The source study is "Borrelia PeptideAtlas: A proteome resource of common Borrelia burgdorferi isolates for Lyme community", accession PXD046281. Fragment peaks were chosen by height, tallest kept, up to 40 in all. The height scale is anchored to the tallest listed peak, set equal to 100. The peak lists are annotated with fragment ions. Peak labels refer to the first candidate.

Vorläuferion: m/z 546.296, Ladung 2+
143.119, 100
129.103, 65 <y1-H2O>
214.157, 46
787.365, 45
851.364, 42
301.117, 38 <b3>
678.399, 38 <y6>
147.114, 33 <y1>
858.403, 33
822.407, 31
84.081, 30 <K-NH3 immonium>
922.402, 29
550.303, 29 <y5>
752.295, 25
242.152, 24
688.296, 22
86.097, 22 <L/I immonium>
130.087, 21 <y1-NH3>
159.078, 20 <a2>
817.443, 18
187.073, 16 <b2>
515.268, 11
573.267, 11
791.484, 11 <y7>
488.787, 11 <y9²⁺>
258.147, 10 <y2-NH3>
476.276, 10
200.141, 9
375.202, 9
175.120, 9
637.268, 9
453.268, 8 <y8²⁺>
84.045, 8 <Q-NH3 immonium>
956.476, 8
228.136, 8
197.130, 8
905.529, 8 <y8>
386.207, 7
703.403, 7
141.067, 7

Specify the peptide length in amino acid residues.
It contains 10 residues.

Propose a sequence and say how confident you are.
N[Deamidated]ANIKGFAQK, probability 99%